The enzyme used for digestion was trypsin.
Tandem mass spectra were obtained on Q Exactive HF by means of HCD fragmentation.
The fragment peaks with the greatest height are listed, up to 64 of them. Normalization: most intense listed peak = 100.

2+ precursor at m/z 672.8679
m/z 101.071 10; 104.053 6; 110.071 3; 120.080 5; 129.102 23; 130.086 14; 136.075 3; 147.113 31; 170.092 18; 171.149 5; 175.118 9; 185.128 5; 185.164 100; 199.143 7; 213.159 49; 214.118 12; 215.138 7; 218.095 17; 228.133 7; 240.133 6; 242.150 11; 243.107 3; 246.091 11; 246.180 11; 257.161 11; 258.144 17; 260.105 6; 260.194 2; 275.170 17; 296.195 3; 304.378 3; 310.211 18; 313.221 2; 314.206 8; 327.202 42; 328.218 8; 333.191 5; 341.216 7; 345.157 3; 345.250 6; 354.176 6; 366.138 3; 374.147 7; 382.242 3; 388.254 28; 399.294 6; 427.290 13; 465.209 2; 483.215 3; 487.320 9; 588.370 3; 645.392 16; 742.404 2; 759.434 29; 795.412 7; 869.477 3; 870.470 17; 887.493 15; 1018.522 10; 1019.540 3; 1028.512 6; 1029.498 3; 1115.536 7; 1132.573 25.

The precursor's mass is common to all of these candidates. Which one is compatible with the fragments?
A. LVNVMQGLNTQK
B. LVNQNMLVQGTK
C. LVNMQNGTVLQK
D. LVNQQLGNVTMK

It's C: LVNMQNGTVLQK.

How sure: 0.99
Assigned peaks: y1 (147.113), y2 (275.170), y3 (388.254), y4 (487.320), y5 (588.370), y6 (645.392), y7 (759.434), y8 (887.493), y9 (1018.522), y10 (1132.573), b2 (213.159), b3 (327.202), y1-H2O (129.102), y1-NH3 (130.086), y2-H2O (257.161), y2-NH3 (258.144), y7-NH3 (742.404), y8-H2O (869.477), y8-NH3 (870.470), y10-NH3 (1115.536), a2 (185.164), internal-VN (214.118), internal-NM-CO (218.095), internal-LQ (242.150), internal-QN (243.107), internal-NM (246.091), internal-MQ (260.105), internal-TVL-H2O (296.195), internal-TVL (314.206), internal-VLQ (341.216), internal-VNM (345.157), internal-NMQ (374.147), imm. Q (101.071), imm. M (104.053)